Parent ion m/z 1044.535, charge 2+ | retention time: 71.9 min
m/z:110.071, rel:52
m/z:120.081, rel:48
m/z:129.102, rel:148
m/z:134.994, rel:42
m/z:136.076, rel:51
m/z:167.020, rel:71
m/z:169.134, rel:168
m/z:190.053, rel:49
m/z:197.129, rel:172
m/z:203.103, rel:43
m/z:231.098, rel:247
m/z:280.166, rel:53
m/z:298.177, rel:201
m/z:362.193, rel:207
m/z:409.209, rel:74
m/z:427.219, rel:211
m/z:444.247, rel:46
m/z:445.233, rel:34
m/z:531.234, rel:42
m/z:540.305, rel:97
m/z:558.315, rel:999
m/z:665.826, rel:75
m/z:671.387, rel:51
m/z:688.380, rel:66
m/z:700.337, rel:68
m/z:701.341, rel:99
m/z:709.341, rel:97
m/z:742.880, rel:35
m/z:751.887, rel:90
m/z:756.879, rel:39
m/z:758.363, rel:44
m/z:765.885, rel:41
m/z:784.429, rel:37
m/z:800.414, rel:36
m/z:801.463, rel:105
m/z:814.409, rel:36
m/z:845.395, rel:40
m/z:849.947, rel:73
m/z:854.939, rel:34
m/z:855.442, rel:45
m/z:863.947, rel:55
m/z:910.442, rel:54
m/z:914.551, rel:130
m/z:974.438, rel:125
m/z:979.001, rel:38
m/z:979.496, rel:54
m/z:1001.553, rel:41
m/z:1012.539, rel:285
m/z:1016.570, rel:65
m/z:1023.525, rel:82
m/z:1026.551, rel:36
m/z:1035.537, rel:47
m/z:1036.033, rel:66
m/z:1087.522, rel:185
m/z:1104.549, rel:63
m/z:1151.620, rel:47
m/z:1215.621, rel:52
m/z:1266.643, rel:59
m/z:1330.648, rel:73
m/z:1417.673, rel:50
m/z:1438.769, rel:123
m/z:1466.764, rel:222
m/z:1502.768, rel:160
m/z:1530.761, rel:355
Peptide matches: {"(ac)-M(ox)NARGLGSELKDSIPVTEL": 0.99}
Mods: acetylation on the N-terminus and oxidation on M1
Molecular formula: C88H150N24O32S
Cleavages seen: 13 of 18
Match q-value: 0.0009
Source protein: Proteasome maturation protein (POMP, Q9Y244)
Residues: 1-19
Taxon: Homo sapiens
Order not shown by the fragments: N2-R4, G5-L6, T17-L19
Peak labels: 362.193 y3 +TEL | 558.315 y5 +PV | 1001.553 y9 | 190.053 b1 +(ac)-M(ox) | 531.234 b4 +NAR | 701.341 b6 +GL | 758.363 b7 +G | 845.395 b8 +S | 974.438 b9 +E | 1087.522 b10 +L | 1215.621 b11 +K | 1330.648 b12 +D | 665.826 b12++ | 1417.673 b13 +S | 709.341 b13++ | 1530.761 b14 +I | 765.885 b14++ | 814.409 b15++ +P | 863.947 b16++ +V | 540.305 y5-H2O | 855.442 y8-H2O | 910.442 b9-CH4SO | 1023.525 b10-CH4SO | 1151.620 b11-CH4SO | 1266.643 b12-CH4SO | 700.337 b13-H2O++ | 1466.764 b14-CH4SO | 756.879 b14-H2O++ | 854.939 b16-H2O++ | 1502.768 a14 | 1012.539 precursor-CH4SO++ | 1035.537 precursor-H2O++ | 1036.033 precursor-NH3++ | 169.134 internal PV-CO | 197.129 internal PV | 203.103 internal TE-CO | 231.098 internal TE | 280.166 internal SIP-H2O | 298.177 internal SIP | 427.219 internal PVTE | 444.247 internal LKDS

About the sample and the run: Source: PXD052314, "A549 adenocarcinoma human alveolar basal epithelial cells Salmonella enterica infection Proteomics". The study covers Escherichia coli and Homo sapiens. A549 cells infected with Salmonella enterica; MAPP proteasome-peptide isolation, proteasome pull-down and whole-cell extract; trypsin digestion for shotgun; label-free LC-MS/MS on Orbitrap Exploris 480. Conditions of this sample: strain: A549; material: cells. Protease digestion: not performed. Acquisition: HCD on Orbitrap Exploris 480.